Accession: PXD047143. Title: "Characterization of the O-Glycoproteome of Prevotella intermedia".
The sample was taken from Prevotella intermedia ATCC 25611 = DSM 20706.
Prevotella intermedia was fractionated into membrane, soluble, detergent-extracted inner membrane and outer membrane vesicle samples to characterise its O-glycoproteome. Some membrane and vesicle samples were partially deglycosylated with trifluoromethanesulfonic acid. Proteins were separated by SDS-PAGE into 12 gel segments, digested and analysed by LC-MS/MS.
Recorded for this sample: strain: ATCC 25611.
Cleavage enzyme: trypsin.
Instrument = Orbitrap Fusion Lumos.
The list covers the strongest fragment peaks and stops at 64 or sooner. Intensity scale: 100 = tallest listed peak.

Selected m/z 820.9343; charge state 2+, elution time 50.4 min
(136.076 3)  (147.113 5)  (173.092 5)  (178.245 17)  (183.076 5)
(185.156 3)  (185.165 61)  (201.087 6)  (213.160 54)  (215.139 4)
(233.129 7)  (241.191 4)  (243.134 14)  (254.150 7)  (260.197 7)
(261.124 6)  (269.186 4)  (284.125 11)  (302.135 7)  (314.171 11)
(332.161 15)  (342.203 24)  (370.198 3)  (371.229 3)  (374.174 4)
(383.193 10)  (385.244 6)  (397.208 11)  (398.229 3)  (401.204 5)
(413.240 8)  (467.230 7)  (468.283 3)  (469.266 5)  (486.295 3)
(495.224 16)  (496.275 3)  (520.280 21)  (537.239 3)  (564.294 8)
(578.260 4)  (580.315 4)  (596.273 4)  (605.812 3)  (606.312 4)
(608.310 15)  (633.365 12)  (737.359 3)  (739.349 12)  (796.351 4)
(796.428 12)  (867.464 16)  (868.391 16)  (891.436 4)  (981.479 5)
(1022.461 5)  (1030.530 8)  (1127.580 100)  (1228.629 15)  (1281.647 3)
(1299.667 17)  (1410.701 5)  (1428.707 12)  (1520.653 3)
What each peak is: y1 +K at 147.113; y2 +L at 260.197; y4 +ME at 520.280; y5 +I at 633.365; y6 +Y at 796.428; y7 +A at 867.464; y8 +Y at 1030.530; y9 +P at 1127.580; y9++ at 564.294; y10 +T at 1228.629; y11 +A at 1299.667; y12 +E at 1428.707; b2 +VL at 213.160; b3 +E at 342.203; b4 +A at 413.240; y3-H2O at 371.229; y10-H2O++ at 605.812; y11-H2O at 1281.647; y12-H2O at 1410.701; b5-H2O at 496.275; a2 at 185.165; a4 at 385.244; internal-AT at 173.092; internal-EA-H2O at 183.076; internal-EA at 201.087; internal-LE-CO at 215.139; internal-PY-CO at 233.129; internal-LE at 243.134; internal-PY at 261.124; internal-EAT-H2O at 284.125; internal-EAT at 302.135; internal-LEA at 314.171; internal-PYA at 332.161; internal-IME at 374.174; internal-PYAY at 495.224; internal-YIME at 537.239; internal-PYAYI at 608.310; internal-PYAYIM at 739.349; imm Y at 136.076; y10-H2O++ isotope at 606.312
Candidate sequences:
  VLEATPYAYIMELK [confident]
PTMs: none | Monoisotopic mass: 1639.8531 Da | Neutral mass: 1639.854 Da